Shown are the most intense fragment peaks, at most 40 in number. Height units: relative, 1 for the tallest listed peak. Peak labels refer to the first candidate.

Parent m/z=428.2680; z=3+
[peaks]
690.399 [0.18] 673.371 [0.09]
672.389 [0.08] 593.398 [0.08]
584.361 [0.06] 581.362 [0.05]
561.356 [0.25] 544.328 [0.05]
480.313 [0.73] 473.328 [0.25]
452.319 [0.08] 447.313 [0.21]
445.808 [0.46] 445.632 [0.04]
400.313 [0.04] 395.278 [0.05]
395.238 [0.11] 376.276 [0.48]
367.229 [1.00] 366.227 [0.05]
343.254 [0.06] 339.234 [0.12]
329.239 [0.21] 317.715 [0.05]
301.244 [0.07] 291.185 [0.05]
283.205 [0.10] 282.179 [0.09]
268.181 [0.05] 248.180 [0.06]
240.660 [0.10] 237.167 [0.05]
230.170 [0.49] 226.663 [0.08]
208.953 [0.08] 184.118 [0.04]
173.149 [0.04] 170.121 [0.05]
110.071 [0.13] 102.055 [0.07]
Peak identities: {"376.276": "y1", "447.313": "y2", "561.356": "y3", "690.399": "y4", "367.229": "b1", "184.118": "b1++", "480.313": "b2", "240.660": "b2++", "593.398": "b3", "544.328": "y3-NH3", "672.389": "y4-H2O", "673.371": "y4-NH3", "339.234": "a1", "452.319": "a2", "102.055": "Imm-E", "110.071": "Imm-H", "230.170": "whole tag"}
Call: [+229.1629]-HIIENAK[+229.1629] (98%)
Elemental formula: C52[13C]8H101N13[15N]2O15
Intensity explained: 66%
Bond coverage: 6 of 6
Stretches of unproven order: none

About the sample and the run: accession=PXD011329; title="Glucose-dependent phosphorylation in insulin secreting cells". Species sampled: Rattus norvegicus. Experimental condition: strain: INS-1E; material: cell lysate; medium: Krebs-Ringer bicarbonate HEPES buffer; multiplexed conditions: high glucose 16.7 mM and low glucose 2.5 mM at 5, 30 and 60 min. The protease used was trypsin. Instrument of acquisition: LTQ Orbitrap Elite.